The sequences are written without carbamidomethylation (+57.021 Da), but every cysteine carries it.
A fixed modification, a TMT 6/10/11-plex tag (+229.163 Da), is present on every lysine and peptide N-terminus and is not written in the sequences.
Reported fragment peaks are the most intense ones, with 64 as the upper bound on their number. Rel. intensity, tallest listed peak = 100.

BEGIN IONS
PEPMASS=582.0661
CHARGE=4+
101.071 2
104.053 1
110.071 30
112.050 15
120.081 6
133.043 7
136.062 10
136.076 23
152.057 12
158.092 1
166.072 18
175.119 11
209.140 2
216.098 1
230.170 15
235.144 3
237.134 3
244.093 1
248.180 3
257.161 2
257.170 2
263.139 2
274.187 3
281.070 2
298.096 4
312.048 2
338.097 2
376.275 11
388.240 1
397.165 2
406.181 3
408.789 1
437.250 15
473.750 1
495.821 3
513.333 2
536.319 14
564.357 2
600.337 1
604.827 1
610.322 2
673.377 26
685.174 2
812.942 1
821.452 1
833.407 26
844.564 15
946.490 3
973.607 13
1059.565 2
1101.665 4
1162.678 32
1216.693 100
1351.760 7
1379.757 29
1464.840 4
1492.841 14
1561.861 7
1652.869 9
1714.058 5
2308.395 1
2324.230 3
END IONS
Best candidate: ASVKEQDYLCHVYVR
Conf.: 0.99
Also possible: nothing close
Modified residues: only the fixed ones
Precursor error: +0.0 ppm
Matched intensity: 72%
Bonds covered: 12 of 14
Organism: Homo sapiens
Measured neutral mass: 2324.235 Da
Annotated peaks:
101.071 → immonium Q
110.071 → immonium H
133.043 → immonium C(cam)
136.076 → immonium Y
158.092 → y1-NH3
175.119 → y1
209.140 → internal HV-CO
216.098 → internal QD-CO
230.170 → tag ion
235.144 → internal VY-CO
237.134 → internal HV
244.093 → internal QD
257.161 → y2-NH3
263.139 → internal VY
274.187 → y2
298.096 → internal CH
388.240 → b2
397.165 → internal CHV
437.250 → y3
473.750 → y7++
536.319 → y4
600.337 → b7-NH3++
673.377 → y5
833.407 → y6
844.564 → b4
946.490 → y7
973.607 → b5
1101.665 → b6
1216.693 → b7
1351.760 → a8
1379.757 → b8
1464.840 → a9
1492.841 → b9
1652.869 → b10

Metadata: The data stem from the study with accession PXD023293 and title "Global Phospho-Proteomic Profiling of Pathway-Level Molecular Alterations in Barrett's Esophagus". The analysed material came from Homo sapiens. The sample: material: esophageal biopsy; multiplexed: Barrett's esophagus, paired adjacent normal and non-Barrett's control biopsies. Cleavage enzyme: trypsin. Acquired on Q Exactive HF-X. Peaks come from MaxQuant's processed lists, in which most multiply charged fragments are given as 1+.